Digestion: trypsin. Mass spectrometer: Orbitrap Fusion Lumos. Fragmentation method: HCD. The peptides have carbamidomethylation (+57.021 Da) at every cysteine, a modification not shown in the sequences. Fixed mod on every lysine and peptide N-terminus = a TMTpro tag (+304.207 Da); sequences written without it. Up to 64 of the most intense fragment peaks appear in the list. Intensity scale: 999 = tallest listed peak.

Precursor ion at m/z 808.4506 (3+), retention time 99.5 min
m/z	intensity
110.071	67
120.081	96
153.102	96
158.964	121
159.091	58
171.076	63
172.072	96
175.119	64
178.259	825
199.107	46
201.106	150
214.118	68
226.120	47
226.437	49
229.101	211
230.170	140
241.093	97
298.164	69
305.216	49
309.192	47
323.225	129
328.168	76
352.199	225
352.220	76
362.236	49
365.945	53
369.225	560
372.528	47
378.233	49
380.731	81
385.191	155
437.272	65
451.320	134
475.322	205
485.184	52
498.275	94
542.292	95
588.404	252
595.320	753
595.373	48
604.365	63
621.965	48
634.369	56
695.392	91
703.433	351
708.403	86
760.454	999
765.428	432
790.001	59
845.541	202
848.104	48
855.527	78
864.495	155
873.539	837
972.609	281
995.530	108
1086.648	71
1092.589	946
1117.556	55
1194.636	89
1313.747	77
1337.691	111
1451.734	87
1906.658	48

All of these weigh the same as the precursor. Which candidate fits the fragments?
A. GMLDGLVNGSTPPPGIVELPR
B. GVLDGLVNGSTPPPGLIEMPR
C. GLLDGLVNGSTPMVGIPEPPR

Choose C, GLLDGLVNGSTPMVGIPEPPR. Matched b and y fragment ions: 2 for A, 2 for B and 19 for C.

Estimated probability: 99%
Matched peaks:
760.454 → b5
1092.589 → y10
873.539 → b6
595.320 → y5
369.225 → y3
765.428 → y7
703.433 → b4
972.609 → b7
588.404 → b3
352.199 → y3-17
229.101 → internal-PM
475.322 → b2
845.541 → a6
864.495 → y8
385.191 → internal-PMVG
201.106 → internal-PM-28
1337.691 → y13
995.530 → y9
172.072 → internal-NG
498.275 → internal-PMVGI
1451.734 → y14
708.403 → y6
855.527 → b6-18
1313.747 → b11-18
328.168 → internal-PMV
1086.648 → b8
298.164 → y5^2
214.118 → internal-VN
175.119 → y1
305.216 → cleaved tag
362.236 → b1
199.107 → internal-TP